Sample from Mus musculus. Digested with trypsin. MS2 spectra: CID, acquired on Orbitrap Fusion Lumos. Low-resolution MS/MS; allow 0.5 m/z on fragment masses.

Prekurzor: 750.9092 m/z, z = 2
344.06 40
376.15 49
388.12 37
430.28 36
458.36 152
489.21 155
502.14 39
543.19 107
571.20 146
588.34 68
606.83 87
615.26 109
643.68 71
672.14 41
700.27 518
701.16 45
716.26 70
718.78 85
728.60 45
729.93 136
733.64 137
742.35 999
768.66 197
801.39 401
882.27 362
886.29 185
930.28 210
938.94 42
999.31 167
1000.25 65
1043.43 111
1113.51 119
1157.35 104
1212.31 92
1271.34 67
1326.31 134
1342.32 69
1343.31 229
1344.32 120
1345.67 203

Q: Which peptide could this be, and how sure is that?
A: (+229.16)-NNIEWLNVNR, probability 99%

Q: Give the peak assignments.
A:
344.06 → b1
388.12 → y3
430.28 → a2
458.36 → b2
502.14 → y4
543.19 → a3
571.20 → b3
615.26 → y5
672.14 → a4
700.27 → b4
701.16 → b4 iso1
801.39 → y6
886.29 → b5
930.28 → y7
999.31 → b6
1000.25 → b6 iso1
1043.43 → y8
1113.51 → b7
1157.35 → y9
1212.31 → b8

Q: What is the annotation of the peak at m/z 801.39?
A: Ion: y6. m/z: 801.39. Corresponds to the last 6 residues (WLNVNR), charge 1+.